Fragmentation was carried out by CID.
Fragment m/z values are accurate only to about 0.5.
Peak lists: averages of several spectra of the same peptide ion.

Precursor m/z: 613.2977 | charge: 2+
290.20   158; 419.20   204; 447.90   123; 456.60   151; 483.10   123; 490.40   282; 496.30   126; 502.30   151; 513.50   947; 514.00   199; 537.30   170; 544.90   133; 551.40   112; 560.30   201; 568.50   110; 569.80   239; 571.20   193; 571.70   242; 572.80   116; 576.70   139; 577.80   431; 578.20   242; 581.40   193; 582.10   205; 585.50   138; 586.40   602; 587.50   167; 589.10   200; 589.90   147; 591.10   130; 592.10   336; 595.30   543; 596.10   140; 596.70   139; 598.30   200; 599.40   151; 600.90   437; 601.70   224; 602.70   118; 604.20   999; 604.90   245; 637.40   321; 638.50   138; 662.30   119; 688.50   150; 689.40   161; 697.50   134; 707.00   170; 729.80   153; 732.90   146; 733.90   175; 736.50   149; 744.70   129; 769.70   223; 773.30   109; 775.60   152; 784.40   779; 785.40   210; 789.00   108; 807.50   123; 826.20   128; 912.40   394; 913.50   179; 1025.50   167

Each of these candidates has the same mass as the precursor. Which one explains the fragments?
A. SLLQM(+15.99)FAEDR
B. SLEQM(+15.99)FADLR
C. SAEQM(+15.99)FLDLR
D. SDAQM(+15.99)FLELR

A
Match counts for b and y ions: 13 for A, 4 for B, 1 for C and 1 for D.

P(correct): 0.99
Interpreted peaks:
p-H2O^2+: 604.20
y8^2+: 513.50
y6: 784.40
y7: 912.40
y5: 637.40
y4: 490.40
y6 13C: 785.40
y3: 419.20
y7 13C: 913.50
y8: 1025.50
y2: 290.20
b6: 736.50
y5 13C: 638.50
b7: 807.50